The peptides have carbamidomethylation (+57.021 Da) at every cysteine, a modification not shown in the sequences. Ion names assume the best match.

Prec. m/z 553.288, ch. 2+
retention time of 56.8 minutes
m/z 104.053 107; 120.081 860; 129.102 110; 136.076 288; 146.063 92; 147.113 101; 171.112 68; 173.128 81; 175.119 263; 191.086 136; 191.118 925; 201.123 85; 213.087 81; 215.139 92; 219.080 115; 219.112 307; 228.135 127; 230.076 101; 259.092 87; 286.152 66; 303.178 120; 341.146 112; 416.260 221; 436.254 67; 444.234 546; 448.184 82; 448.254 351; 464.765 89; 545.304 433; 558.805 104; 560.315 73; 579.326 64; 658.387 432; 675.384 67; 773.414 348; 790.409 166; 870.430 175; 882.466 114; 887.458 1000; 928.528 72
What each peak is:
175.119 → y1
303.178 → y2
416.260 → y3
545.304 → y4
658.387 → y5
773.414 → y6
887.458 → y7
444.234 → y7(2+)
219.112 → b2
448.184 → b4
286.152 → y2-17
870.430 → y7-17
191.118 → a2
230.076 → int. ND
120.081 → imm(F)
Call: AFNDLEIQR (confident, 99%)
Matched intensity: 67% | Backbone bonds with an ion: 7 of 8 | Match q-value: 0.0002 | Measured neutral mass: 1104.561 Da | Order taken from the database: A1-F2

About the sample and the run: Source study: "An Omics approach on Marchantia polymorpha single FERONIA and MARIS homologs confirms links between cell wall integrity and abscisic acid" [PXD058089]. The sample is from Marchantia polymorpha. The protease here was trypsin. These are HCD spectra acquired on Q Exactive Plus.